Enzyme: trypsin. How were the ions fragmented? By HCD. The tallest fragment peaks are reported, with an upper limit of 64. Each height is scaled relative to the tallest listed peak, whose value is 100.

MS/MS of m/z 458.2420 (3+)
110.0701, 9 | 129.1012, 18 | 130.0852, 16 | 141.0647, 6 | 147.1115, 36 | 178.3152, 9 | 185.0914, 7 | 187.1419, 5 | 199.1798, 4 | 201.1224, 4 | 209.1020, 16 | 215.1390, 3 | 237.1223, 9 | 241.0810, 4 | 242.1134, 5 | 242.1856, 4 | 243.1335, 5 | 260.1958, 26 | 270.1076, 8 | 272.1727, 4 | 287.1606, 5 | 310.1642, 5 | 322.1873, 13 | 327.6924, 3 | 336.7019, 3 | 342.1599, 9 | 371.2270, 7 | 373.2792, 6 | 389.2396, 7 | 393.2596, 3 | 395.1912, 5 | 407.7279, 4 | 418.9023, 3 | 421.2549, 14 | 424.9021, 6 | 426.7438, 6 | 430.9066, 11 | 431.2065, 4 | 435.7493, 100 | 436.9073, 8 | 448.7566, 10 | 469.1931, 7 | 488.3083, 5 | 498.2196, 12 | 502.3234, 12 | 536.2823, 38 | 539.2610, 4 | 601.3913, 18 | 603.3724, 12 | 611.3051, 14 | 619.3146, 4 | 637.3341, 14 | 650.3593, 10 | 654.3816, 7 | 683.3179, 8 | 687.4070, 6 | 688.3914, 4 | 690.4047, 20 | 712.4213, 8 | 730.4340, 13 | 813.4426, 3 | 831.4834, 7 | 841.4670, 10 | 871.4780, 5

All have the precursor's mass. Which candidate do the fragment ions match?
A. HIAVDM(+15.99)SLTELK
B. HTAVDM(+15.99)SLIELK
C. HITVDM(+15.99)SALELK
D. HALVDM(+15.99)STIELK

Choice D, HALVDM(+15.99)STIELK.

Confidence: firm, 99%
Fragment matches: 110.0701 is imm. H | 129.1012 is y1-H2O | 130.0852 is y1-NH3 | 147.1115 is y1 | 209.1020 is b2 | 242.1856 is y2-H2O | 260.1958 is y2 | 322.1873 is b3 | 336.7019 is y6-H2O(2+) | 342.1599 is b6(2+) | 371.2270 is y3-H2O | 389.2396 is y3 | 393.2596 is a4 | 421.2549 is b4 | 436.9073 is precursor-CH4SO(3+) | 502.3234 is y4 | 536.2823 is b5 | 603.3724 is y5 | 683.3179 is b6 | 690.4047 is y6